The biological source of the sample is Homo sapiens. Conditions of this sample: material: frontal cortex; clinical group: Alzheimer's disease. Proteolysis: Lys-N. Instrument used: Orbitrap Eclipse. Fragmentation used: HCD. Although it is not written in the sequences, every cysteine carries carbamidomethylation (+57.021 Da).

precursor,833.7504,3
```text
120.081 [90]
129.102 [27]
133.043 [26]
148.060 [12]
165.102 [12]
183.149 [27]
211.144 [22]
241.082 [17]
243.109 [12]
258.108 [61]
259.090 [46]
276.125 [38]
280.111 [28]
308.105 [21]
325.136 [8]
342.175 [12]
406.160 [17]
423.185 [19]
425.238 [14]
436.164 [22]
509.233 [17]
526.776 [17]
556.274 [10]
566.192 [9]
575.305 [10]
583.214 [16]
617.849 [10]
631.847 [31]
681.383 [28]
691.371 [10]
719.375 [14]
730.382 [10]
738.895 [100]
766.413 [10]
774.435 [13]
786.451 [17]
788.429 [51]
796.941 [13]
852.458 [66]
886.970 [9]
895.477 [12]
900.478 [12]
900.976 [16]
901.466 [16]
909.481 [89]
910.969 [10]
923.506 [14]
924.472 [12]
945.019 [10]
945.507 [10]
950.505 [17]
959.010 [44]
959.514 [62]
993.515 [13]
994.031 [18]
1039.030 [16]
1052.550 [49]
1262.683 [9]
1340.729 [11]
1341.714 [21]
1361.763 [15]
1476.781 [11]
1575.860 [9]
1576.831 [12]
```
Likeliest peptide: KPVNTFVHEPLVDVQNVCFQE
Probability: 0.99
Alternatives: n/a
Elemental formula: C112H171N29O34S
Monoisotopic mass: 2498.2264 Da
Precursor error: +1.2 ppm
Protein match: Ribonuclease pancreatic (RNASE1, P07998)
Taxon: Homo sapiens
Precursor neutral mass: 2498.229 Da
Order not fixed by the main ion series: K1-V7, F19-Q20
Identified fragments: 148.060: y1; 423.185: y3; 583.214: y4; 786.451: b7; 923.506: b8; 1052.550: b9; 526.776: b9(2+); 575.305: b10(2+); 1262.683: b11; 631.847: b11(2+); 1361.763: b12; 681.383: b12(2+); 1476.781: b13; 738.895: b13(2+); 1575.860: b14; 788.429: b14(2+); 852.458: b15(2+); 909.481: b16(2+); 959.010: b17(2+); 1039.030: b18(2+); 258.108: y2-18; 259.090: y2-17; 406.160: y3-17; 566.192: y4-17; 730.382: b13-17(2+); 900.478: b16-18(2+); 900.976: b16-17(2+); 950.505: b17-17(2+); 183.149: PL-28 internal; 211.144: PL internal; 243.109: QN internal; 280.111: CF-28 internal; 308.105: CF internal; 342.175: VQN internal; 425.238: PLVD internal; 436.164: CFQ internal; 120.081: immonium F; 133.043: immonium C(cam); 959.514: b17(2+) M+1